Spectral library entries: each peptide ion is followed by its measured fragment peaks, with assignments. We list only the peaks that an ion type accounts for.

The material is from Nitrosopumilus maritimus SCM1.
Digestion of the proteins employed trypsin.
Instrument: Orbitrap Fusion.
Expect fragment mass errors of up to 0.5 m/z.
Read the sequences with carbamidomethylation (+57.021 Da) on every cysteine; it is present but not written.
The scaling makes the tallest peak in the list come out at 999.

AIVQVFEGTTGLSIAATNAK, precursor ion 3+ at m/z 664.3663
147.1 308 y1
157.1 313 a2
185.1 520 b2
200.1 371 y2-H2O
284.2 252 b3
332.1 192 y3
412.3 173 b4
486.3 324 y5-H2O
494.4 275 b5-NH3
504.3 506 y5
505.4 224 y5 isotope
511.4 208 b5
575.3 999 y6
576.3 274 y6 isotope
603.3 186 y13++
630.4 370 a6
688.4 272 y7
757.5 198 y8-H2O
775.4 581 y8
776.5 269 y8 isotope
826.4 190 b8-H2O
830.3 181 b17++
Confidence in the match: 0.99

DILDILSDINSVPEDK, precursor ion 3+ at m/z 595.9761
201.1 999 a2
229.1 458 b2
262.1 216 y2
342.2 225 b3
457.2 204 b4
470.3 203 y4-H2O
488.3 807 y4
489.2 199 y4 isotope
570.4 354 b5
587.3 165 y5
674.4 216 y6
683.4 218 b6
770.4 142 b7 or y7-H2O
788.5 311 y7
885.4 161 b8
Confidence in the match: 0.99